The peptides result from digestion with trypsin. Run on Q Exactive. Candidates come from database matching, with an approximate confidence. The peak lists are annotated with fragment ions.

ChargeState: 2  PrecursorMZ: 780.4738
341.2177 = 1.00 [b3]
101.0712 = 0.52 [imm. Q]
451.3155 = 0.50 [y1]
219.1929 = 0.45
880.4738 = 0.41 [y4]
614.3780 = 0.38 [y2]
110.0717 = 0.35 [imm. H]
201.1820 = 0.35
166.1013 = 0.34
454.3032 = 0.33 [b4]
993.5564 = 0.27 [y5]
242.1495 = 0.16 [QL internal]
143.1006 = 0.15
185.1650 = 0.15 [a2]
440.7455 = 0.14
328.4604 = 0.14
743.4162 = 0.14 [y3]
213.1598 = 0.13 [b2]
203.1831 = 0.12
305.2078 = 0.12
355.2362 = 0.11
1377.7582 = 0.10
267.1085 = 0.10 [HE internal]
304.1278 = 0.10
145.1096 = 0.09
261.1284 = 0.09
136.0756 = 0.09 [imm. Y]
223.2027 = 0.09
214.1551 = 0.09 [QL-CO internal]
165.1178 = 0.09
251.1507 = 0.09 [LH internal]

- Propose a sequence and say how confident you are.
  {"LVQLILHEYK(itraq8)": "99%"}

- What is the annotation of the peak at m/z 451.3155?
  The peak at m/z 451.3155 is the ion y1, which here means the last residue (K), charge 1+.

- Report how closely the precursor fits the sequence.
  The deviation from the calculated m/z of 780.4768 is -3.8 ppm.

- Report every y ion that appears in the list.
  y1, y2, y3, y4 and y5.

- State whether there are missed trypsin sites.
  It has none.